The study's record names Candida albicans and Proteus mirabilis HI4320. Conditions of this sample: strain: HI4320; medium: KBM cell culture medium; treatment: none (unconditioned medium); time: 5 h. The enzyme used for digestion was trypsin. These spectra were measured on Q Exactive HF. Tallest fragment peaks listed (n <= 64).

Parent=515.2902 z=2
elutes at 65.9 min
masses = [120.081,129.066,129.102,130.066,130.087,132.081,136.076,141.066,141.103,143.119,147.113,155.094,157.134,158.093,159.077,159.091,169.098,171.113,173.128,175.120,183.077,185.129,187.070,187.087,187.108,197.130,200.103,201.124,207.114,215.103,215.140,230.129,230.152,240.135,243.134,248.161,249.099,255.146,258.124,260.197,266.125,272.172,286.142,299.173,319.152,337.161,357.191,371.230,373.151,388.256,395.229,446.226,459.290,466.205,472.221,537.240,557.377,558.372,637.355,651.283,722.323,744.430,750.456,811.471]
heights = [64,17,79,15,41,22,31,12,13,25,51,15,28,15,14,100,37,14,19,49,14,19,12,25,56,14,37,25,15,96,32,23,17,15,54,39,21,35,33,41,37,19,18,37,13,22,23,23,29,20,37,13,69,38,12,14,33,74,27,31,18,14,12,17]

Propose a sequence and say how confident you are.
1. VDAWVAQIK (almost certain)

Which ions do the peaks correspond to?
- 129.102: y1-H2O
- 130.087: y1-NH3
- 147.113: y1
- 159.091: Imm-W
- 187.108: a2
- 215.103: b2
- 230.152: y4 2+
- 260.197: y2
- 286.142: b3
- 299.173: VAQ internal
- 357.191: AWV internal
- 371.230: y3-NH3
- 373.151: DAW internal
- 388.256: y3
- 459.290: y4
- 472.221: b4
- 558.372: y5
- 744.430: y6
Another precursor seems to contribute: HQAEANAAIEIFTK (3+), giving y2 248.161, b2 266.125, b3 337.161, y3 395.229, b4 466.205, b5 537.240, y5 637.355, b6 651.283, b7 722.323